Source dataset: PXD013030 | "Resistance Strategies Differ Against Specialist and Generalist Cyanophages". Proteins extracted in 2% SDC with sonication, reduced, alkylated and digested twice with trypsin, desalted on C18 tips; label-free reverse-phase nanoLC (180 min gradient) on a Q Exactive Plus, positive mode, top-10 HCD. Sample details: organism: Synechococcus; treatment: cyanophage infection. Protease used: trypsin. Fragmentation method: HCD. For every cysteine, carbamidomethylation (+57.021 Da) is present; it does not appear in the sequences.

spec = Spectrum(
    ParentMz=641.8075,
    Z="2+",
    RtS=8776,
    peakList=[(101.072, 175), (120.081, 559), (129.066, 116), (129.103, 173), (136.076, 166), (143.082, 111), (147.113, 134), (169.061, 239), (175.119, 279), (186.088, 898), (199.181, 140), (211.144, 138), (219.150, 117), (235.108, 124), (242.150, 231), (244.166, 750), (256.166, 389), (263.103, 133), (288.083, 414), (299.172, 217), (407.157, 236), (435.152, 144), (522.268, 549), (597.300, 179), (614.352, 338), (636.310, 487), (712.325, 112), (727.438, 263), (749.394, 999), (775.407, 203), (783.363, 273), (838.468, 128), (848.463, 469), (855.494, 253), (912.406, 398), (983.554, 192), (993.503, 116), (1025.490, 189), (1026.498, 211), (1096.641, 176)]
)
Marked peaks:
175.12: y1 +R
522.27: y4 +PSY
636.31: y5 +N
749.39: y6 +L
848.46: y7 +V
288.08: b3 +GDD
435.15: b4 +F
407.16: a4
120.08: immonium F
136.08: immonium Y
Leading candidate: GDDFVLNPSYR, confident
PTMs: none | Formula: C57H83N15O19 | Calculated monoisotopic mass: 1281.5990 Da | Explained intensity: 38% | Bond coverage: 6 of 10 | Residues whose order the peaks leave open: G1-D3, P8-Y10